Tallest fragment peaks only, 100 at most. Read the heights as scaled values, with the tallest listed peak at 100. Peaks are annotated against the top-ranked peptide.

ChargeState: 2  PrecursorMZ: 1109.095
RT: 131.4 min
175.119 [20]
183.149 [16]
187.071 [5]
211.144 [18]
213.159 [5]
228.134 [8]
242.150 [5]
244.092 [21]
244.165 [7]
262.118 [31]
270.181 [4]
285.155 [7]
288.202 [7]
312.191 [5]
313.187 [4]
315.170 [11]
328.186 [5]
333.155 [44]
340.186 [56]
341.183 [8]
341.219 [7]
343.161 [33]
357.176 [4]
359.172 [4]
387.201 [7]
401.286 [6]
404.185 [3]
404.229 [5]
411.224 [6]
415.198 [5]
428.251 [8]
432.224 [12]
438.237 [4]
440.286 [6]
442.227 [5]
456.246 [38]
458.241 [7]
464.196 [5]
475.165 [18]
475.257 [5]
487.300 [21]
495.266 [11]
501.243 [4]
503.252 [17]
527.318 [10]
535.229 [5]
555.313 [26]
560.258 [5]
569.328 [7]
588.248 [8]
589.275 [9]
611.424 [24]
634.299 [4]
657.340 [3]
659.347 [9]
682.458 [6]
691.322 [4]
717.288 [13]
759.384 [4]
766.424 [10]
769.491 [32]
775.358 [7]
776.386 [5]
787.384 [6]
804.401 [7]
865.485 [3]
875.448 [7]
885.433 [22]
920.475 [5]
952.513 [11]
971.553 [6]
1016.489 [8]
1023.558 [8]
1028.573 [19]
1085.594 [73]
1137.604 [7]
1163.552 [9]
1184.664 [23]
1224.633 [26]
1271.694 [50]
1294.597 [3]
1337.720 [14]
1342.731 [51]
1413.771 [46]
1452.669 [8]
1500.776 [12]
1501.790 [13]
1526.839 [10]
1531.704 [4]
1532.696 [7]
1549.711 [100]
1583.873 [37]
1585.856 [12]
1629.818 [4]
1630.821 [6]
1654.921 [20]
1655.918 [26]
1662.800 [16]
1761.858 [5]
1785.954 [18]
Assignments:
y1+ +R 175.119
y2+ +L 288.202
y3+ +L 401.286
y5+ +PL 611.424
y6+ +A 682.458
y7+ +S 769.491
y9+ +SD 971.553
y10+ +G 1028.573
y11+ +G 1085.594
y12+ +V 1184.664
y13+ +S 1271.694
y14+ +A 1342.731
y15+ +A 1413.771
y16+ +L 1526.839
y17+ +G 1583.873
y18+ +A 1654.921
y19+ +M 1785.954
b2+ +FN 262.118
b3+ +A 333.155
b4+ +V 432.224
b6+ +MA 634.299
b7+ +G 691.322
b8+ +L 804.401
b9+ +A 875.448
b4-NH3+ 415.198
b8-NH3+ 787.384
b11-NH3+ 1016.489
a4+ 404.229
internal-PL-CO 183.149
internal-PL 211.144
internal-AGL 242.150
internal-NAV 285.155
internal-AGLA 313.187
internal-VMAG 359.172
y18+ iso1 1655.918
Proposed sequence: FNAVMAGLAASVGGSDSAPLLLR (90%)
Formula: C97H161N27O30S
Bonds covered: 19 of 22
Species: Ruegeria pomeroyi
Observed mass: 2216.175 Da
Likely co-fragmented peptide: DAGVLVLPGTMFMPEGDLAGAR, 2+, precursor 1109.05. Ions: b2+ 187.071, b3+ 244.092, b4+ 343.161, b5+ 456.246, y5+ 487.300, b6+ 555.313, y7+ 659.347, y11+ 1163.552, y12+ 1294.597, y15+ 1549.711, y16+ 1662.800, y17+ 1761.858

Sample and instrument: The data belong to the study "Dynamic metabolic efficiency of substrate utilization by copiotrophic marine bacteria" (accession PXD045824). The study covers Alteromonas macleodii and Ruegeria pomeroyi DSS-3. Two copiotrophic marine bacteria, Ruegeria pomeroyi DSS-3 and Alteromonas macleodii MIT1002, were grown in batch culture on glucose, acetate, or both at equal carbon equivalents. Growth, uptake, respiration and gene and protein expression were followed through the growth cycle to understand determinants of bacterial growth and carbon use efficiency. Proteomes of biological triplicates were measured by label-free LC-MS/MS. Conditions of this sample: strain: DSS-3; material: cells; medium: acetate. Protease used: trypsin. Tandem mass spectra were obtained on Orbitrap Fusion.